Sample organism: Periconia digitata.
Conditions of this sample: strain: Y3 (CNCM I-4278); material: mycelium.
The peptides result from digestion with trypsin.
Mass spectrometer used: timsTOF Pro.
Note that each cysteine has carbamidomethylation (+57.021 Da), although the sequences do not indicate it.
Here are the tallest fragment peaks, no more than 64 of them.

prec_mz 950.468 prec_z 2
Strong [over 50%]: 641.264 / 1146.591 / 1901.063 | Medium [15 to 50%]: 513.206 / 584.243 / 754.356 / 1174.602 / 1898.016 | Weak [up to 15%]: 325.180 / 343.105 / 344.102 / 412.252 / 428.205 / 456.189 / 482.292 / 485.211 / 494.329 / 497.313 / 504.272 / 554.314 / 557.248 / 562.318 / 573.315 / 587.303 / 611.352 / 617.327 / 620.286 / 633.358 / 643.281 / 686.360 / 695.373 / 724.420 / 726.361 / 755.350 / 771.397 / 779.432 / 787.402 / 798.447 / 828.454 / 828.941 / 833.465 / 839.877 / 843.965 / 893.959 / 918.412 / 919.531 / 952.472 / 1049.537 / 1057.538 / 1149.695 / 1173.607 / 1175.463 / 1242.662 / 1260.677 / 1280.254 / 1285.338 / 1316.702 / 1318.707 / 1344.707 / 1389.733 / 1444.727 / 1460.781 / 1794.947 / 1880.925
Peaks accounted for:
- 1146.591: y11
- 641.264: b7
- 513.206: b5
- 754.356: b8
- 584.243: b6
- 562.318: y5
- 1444.727: y15
- 1316.702: y13
- 726.361: a8
- 1049.537: y10
- 456.189: b4
- 633.358: y6
- 343.105: b3
- 833.465: y8
- 485.211: a5
- 779.432: y16^2
- 1242.662: y12-NH3
Peptide call: [Gln->pyro-Glu]-QCAIGAGLPESTVATTVNK [0.99]
Intensity explained: 57%; Bond coverage: 10 of 18; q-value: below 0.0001; Protein match: acetyl-CoA C-acetyltransferase (PDIGIT_LOCUS2014, A0A9W4U300); Protein positions: 20-38; Precursor neutral mass: 1898.921 Da; Residues the ladder does not order: Q1-A3, E10-S11, T12-V13, T15-K19